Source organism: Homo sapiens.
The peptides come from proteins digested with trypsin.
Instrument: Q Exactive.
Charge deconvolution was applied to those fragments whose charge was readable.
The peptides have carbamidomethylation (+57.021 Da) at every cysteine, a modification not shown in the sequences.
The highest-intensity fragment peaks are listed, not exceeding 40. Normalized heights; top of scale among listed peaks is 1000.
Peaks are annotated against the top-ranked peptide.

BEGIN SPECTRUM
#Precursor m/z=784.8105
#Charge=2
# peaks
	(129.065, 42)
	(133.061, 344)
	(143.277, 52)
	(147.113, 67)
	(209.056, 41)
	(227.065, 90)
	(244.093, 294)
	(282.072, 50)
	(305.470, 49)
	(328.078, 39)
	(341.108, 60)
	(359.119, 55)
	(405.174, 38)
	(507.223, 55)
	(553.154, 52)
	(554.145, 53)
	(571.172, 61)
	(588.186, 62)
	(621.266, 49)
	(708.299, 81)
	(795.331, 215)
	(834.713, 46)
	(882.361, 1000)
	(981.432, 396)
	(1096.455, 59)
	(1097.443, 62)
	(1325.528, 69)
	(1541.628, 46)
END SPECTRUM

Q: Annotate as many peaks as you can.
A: 882.361 [y8] | 981.432 [y9] | 244.093 [b2] | 795.331 [y7] | 227.065 [b2-NH3] | 708.299 [y6] | 1325.528 [y12] | 147.113 [y1] | 588.186 [b5] | 341.108 [b3-H2O] | 1096.455 [y10] | 359.119 [b3] | 507.223 [y4] | 621.266 [y5]

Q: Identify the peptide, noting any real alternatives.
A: DQDNDVSSSNCAEK
Estimated confidence: near certain, 99%
Competing matches: nothing close

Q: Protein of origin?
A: Ficolin-1 (FCN1, O00602), residues 260 to 273.